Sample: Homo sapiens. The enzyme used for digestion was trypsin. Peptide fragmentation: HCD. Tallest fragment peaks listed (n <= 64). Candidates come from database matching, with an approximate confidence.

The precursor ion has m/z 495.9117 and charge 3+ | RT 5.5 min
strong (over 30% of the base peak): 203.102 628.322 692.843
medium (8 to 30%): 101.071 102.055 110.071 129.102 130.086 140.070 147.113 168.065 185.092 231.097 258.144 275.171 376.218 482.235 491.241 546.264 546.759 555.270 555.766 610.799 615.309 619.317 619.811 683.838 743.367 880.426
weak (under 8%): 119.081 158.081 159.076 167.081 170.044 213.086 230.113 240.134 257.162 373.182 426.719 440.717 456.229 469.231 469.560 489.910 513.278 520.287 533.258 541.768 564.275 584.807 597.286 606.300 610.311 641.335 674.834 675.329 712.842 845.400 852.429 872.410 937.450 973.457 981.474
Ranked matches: {"TESERLEQHTQK": 0.90}
Modifications: none | Elemental formula: C60H100N20O24 | Calculated mass: 1484.7219 Da | Bonds covered: 9 of 11 | Source protein: Vesicle transport protein USE1 (USE1, Q9NZ43) | Observed mass: 1484.713 Da | Residues whose order the peaks leave open: R5-E7
What each peak is:
147.113  y1 +K
275.171  y2 +Q
376.218  y3 +T
513.278  y4 +H
641.335  y5 +Q
520.287  y8(2+) +RLE
584.807  y9(2+) +E
628.322  y10(2+) +S
692.843  y11(2+) +E
231.097  b2 +TE
845.400  b7
973.457  b8 +Q
555.766  b9(2+) +H
129.102  y1-H2O
130.086  y1-NH3
257.162  y2-H2O
258.144  y2-NH3
619.317  y10-H2O(2+)
619.811  y10-NH3(2+)
683.838  y11-H2O(2+)
213.086  b2-H2O
546.759  b9-H2O(2+)
597.286  b10-H2O(2+)
203.102  a2
489.910  precursor-H2O(3+)
743.367  precursor(2+)
230.113  TQ internal
373.182  SER internal
101.071  immonium Q
102.055  immonium E
110.071  immonium H